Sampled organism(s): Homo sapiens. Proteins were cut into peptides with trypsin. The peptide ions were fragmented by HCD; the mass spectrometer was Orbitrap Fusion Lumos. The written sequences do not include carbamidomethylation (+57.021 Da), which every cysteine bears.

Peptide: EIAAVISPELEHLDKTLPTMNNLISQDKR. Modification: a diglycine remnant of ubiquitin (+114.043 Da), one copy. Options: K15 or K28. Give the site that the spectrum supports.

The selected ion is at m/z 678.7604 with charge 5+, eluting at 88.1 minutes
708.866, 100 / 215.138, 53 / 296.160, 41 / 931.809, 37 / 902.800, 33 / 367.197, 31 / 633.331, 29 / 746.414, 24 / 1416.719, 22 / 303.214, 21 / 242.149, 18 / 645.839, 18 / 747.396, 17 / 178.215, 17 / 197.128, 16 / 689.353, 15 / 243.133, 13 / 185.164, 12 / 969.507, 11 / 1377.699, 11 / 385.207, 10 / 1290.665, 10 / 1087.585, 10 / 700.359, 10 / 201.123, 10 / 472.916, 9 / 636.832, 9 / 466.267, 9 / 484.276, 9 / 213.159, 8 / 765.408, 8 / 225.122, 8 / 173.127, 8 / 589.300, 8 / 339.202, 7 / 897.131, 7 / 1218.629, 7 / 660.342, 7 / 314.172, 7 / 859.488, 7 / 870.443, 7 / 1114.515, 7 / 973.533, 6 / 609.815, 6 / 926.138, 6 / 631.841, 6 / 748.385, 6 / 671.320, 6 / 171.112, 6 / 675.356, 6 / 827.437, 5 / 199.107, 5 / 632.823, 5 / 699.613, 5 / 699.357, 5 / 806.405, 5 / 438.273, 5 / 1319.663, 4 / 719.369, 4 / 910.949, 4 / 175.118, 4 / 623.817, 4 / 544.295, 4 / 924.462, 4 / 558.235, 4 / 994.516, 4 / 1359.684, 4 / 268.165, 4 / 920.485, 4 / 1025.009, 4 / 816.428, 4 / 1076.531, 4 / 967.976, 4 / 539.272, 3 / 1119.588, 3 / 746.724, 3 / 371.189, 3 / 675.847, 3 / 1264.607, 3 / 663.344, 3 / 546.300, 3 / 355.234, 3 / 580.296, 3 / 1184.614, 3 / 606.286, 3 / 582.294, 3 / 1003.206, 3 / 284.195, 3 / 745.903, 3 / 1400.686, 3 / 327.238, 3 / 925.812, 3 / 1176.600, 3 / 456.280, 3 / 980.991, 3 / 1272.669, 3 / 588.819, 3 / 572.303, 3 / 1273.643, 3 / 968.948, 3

Site assignment: K15 (EIAAVISPELEHLDK[GG]TLPTMNNLISQDKR). y5 at 633.331, y12^2 at 708.866 and y6 at 746.414 can be matched with the modification on K15, but not with it on K28.

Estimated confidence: 99%
Matched peaks: 171.112 [internal AV], 173.127 [internal IS-CO], 175.118 [y1], 185.164 [internal VI-CO], 199.107 [internal PT], 201.123 [internal IS], 213.159 [internal VI], 215.138 [a2], 225.122 [b2-H2O], 242.149 [internal AAV], 243.133 [b2], 284.195 [internal AVI], 296.160 [b3-H2O], 303.214 [y2], 314.172 [b3], 355.234 [internal IAAV], 367.197 [b4-H2O], 385.207 [b4], 456.280 [a5], 466.267 [b5-H2O], 472.916 [y12^3], 484.276 [b5], 544.295 [y9^2], 546.300 [y4], 558.235 [internal PTMNN], 572.303 [internal LDK[GG]T], 606.286 [internal PELEH], 609.815 [y10^2], 633.331 [y5], 660.342 [y11^2], 663.344 [y16^3], 671.320 [internal PTMNNL], 675.356 [prec-NH3^5], 700.359 [y12-NH3^2], 708.866 [y12^2], 719.369 [internal PELEHL], 746.414 [y6], 746.724 [y18^3], 765.408 [y13^2], 827.437 [y20^3], 859.488 [y7], 870.443 [y21^3], 902.800 [y22^3], 931.809 [y23^3], 969.507 [y24^3], 973.533 [y8], 994.516 [y16^2], 1087.585 [y9], 1119.588 [y18^2], 1218.629 [y10], 1319.663 [y11], 1416.719 [y12]